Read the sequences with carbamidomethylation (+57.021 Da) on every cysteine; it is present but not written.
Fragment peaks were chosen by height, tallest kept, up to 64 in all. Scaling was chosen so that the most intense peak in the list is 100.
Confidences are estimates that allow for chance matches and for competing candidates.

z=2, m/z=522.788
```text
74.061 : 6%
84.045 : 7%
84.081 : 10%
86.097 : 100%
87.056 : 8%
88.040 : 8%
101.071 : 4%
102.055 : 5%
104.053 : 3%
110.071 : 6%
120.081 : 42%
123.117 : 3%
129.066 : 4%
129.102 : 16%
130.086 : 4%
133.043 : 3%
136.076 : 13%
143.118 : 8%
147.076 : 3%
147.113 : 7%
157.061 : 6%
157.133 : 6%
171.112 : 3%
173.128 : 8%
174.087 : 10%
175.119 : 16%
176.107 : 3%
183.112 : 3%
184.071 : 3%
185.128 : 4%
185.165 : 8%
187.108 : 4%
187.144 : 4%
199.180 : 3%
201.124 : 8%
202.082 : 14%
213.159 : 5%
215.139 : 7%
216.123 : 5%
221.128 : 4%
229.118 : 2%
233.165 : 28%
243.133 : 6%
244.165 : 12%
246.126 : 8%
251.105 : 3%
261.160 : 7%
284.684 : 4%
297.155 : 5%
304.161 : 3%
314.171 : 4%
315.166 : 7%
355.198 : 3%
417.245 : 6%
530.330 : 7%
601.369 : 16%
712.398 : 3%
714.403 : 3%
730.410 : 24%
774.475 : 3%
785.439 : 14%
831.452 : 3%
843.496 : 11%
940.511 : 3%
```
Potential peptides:
1) NSLEAIIER	confident, 99%
Mods: none
Molecular formula: C44H77N13O16
Calculated mass: 1043.5611 Da
Matched intensity: 51%
Protein: Giardin subunit gamma (P38413)
Taxon: Giardia intestinalis
Precursor neutral mass: 1043.561 Da
Assignments: 175.119 y1+, 304.161 y2+, 417.245 y3+, 530.330 y4+, 601.369 y5+, 730.410 y6+, 843.496 y7+, 202.082 b2+, 315.166 b3+, 712.398 y6-H2O+, 184.071 b2-H2O+, 297.155 b3-H2O+, 87.056 a1+, 174.087 a2+, 157.133 AI-CO internal, 173.128 SL-CO internal, 183.112 SL-H2O internal, 185.128 AI internal, 201.124 SL internal, 215.139 LE-CO internal, 243.133 LE internal, 314.171 LEA internal, 84.045 Imm-E-H2O, 86.097 Imm-L/I, 102.055 Imm-E

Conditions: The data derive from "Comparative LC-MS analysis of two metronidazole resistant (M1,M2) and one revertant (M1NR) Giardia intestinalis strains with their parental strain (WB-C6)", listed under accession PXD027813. Sample organism: Giardia lamblia ATCC 50803. Trophozoites grown to 80% confluence in TYI-S-33, PBS-washed pellets lysed in octyl glucopyranoside/6 M urea, reduced, alkylated, on-filter trypsin digest; label-free 150 min C18 reversed-phase gradient on Q Exactive Plus Orbitrap. Recorded for this sample: material: trophozoite cells; medium: TYI-S-33; strain: WB-C6; genotype: parental, metronidazole sensitive. Proteins were cut into peptides with trypsin. Mass spectrometer: Q Exactive Plus. Fragmentation method: HCD.